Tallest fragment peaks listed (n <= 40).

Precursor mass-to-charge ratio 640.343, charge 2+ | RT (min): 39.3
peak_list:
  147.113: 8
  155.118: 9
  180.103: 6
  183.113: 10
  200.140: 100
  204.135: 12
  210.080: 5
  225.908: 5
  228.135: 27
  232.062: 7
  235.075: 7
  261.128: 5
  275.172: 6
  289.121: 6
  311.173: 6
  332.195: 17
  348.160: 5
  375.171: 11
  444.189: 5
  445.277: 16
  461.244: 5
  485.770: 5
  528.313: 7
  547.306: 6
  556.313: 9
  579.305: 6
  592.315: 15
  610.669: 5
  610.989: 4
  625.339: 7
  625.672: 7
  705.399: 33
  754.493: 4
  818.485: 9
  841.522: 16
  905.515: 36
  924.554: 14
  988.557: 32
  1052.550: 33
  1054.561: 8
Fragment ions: 147.113 = y1+ | 204.135 = y2+ | 275.172 = y3+ | 332.195 = y4+ | 445.277 = y5+ | 592.315 = y6+ | 705.399 = y7+ | 818.485 = y8+ | 905.515 = y9+ | 1052.550 = y10+ | 228.135 = b2+ | 375.171 = b3+ | 528.313 = y6-CH4SO+ | 841.522 = y9-CH4SO+ | 988.557 = y10-CH4SO+ | 311.173 = b3-CH4SO+ | 444.189 = b4-H2O+ | 200.140 = a2+ | 235.075 = internal M[Oxidation]S | 261.128 = internal IM[Oxidation] | 348.160 = internal IM[Oxidation]S | 461.244 = internal IM[Oxidation]SL
Plausible peptides:
1. NIM[Oxidation]SLLM[Oxidation]LGAGK	99%
Formula: C54H98N14O17S2 | Theoretical neutral mass: 1278.6676 Da | Share of listed intensity explained: 77% | Bonds covered: 10 of 11 | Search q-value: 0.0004 | Neutral mass: 1278.671 Da | Order not shown by the fragments: N1-I2

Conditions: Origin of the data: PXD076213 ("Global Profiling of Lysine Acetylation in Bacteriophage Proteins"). The sample was digested using trypsin. These are HCD spectra acquired on Q Exactive HF.